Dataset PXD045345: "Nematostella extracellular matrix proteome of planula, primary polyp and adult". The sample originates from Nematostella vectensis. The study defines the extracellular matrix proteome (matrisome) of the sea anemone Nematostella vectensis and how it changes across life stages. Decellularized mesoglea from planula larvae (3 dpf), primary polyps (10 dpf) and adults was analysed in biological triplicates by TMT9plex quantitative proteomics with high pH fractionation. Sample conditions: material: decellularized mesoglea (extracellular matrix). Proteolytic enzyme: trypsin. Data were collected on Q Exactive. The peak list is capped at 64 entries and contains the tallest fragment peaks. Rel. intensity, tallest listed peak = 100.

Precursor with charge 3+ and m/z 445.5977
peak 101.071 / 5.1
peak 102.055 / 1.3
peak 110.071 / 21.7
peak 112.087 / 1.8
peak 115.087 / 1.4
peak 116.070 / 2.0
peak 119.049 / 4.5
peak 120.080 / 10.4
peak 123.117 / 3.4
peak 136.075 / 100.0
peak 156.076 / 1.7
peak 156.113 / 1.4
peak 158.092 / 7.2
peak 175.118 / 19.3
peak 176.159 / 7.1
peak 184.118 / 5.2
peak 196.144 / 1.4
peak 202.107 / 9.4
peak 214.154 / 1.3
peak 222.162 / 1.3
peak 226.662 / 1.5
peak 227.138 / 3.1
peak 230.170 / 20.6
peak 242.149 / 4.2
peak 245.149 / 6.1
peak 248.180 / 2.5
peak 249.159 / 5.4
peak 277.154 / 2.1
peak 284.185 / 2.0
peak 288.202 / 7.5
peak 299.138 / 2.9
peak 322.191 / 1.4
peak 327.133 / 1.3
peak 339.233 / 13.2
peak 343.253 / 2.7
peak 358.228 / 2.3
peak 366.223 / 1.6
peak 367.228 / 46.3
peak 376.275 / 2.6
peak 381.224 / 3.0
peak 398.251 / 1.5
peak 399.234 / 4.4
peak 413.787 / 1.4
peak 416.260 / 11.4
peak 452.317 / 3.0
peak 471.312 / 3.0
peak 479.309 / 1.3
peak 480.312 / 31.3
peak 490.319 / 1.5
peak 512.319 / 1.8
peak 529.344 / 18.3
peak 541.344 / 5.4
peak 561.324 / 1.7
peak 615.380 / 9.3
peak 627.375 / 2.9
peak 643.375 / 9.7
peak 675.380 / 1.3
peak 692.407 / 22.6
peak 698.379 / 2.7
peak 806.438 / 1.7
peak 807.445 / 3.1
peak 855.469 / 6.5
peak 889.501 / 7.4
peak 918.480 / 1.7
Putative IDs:
#1 (+229.16)-HLYYLQLR | 99%
Mods: a TMT 6/10/11-plex tag on the N-terminus | Formula: C61[13C]4H100N15[15N]O14 | Mass error: +0.2 ppm | Source protein: FERM domain-containing protein (NEMVEDRAFT_v1g16015, A7SZ66) | Measured neutral mass: 1333.771 Da | Residues whose order the peaks leave open: none
Matched peaks: 101.071 immonium Q, 110.071 immonium H, 112.087 immonium R-NH3, 136.075 immonium Y, 158.092 y1-NH3, 175.118 y1, 184.118 b1++, 214.154 internal LQ-CO, 230.170 whole tag, 242.149 internal LQ, 249.159 internal LY-CO, 277.154 internal LY, 288.202 y2, 299.138 internal YY-CO, 322.191 b3++, 327.133 internal YY, 339.233 a1, 367.228 b1, 398.251 y3-H2O, 399.234 y3-NH3, 416.260 y3, 452.317 a2, 480.312 b2, 512.319 y4-NH3, 529.344 y4, 615.380 a3, 643.375 b3, 675.380 y5-NH3, 692.407 y5, 806.438 b4, 855.469 y6